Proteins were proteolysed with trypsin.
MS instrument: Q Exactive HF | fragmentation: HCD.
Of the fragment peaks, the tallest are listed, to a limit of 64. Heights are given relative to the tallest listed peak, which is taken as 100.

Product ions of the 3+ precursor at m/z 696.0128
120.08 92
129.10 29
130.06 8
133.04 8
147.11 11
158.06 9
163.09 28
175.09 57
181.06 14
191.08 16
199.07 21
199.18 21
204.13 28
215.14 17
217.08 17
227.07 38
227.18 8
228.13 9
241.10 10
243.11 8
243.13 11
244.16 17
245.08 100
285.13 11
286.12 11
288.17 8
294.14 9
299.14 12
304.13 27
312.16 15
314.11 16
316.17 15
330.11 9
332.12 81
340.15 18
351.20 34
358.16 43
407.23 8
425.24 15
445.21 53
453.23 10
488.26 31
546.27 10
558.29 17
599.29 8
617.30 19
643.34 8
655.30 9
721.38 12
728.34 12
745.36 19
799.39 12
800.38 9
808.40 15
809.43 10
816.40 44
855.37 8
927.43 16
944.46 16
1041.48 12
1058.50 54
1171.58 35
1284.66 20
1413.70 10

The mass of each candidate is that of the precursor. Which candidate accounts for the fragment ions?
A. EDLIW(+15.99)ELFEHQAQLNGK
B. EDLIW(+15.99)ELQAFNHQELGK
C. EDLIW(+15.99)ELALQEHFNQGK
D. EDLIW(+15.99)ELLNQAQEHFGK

The answer is EDLIW(+15.99)ELLNQAQEHFGK, option D.

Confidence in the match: high, 90%
Peaks accounted for: [(245.08, "b2"), (120.08, "imm(F)"), (332.12, "internal-W(+15.99)E"), (1058.50, "y9"), (445.21, "internal-IW(+15.99)E"), (816.40, "y7"), (358.16, "b3"), (227.07, "b2-H2O"), (1171.58, "y10"), (351.20, "y3"), (488.26, "y4"), (129.10, "y1-H2O"), (204.13, "y2"), (304.13, "internal-W(+15.99)E-CO"), (199.18, "internal-LI-CO"), (1284.66, "y11"), (745.36, "y6"), (617.30, "y5"), (340.15, "b3-H2O"), (215.14, "internal-EL-CO"), (217.08, "a2"), (558.29, "internal-LIW(+15.99)E"), (944.46, "y8"), (927.43, "y8-NH3"), (314.11, "internal-W(+15.99)E-H2O"), (808.40, "y13^2"), (316.17, "internal-IW(+15.99)"), (728.34, "y6-NH3"), (1041.48, "y9-NH3"), (243.13, "internal-EL"), (285.13, "internal-HF"), (147.11, "y1"), (453.23, "b4-H2O"), (1413.70, "y12"), (228.13, "internal-LN"), (655.30, "b5-H2O"), (243.11, "internal-NQ"), (227.18, "internal-LI"), (599.29, "y5-H2O"), (288.17, "internal-IW(+15.99)-CO")]